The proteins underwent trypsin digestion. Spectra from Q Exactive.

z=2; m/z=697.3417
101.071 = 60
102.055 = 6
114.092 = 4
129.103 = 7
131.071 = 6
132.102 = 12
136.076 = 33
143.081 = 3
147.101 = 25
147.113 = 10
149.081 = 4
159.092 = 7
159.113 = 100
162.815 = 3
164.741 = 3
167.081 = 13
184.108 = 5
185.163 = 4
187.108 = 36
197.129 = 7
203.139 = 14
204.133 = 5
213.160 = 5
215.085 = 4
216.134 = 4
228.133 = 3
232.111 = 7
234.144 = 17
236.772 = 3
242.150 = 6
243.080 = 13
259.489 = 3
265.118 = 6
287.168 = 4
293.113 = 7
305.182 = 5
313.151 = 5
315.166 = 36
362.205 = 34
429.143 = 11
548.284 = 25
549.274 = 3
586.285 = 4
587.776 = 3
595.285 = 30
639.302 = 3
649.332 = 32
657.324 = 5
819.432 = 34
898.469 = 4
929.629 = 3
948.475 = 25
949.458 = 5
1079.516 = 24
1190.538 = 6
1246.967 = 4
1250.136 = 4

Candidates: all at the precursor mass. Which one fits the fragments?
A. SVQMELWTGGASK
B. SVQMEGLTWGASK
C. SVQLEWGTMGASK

Choice B, SVQMEGLTWGASK. Matched b and y ion counts: 9 for A, 11 for B and 7 for C.

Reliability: near certain, 99%
Peak annotations: Imm-Q = 101.071; Imm-E = 102.055; y1-H2O = 129.103; y1 = 147.113; Imm-W = 159.092; a2 = 159.113; b2 = 187.108; y2-H2O = 216.134; int VQ = 228.133; y2 = 234.144; a3 = 287.168; y3 = 305.182; b3 = 315.166; y4 = 362.205; y5 = 548.284; y11-H2O^2+ = 595.285; y6 = 649.332; y8 = 819.432; y9 = 948.475; y10 = 1079.516; y11-NH3 = 1190.538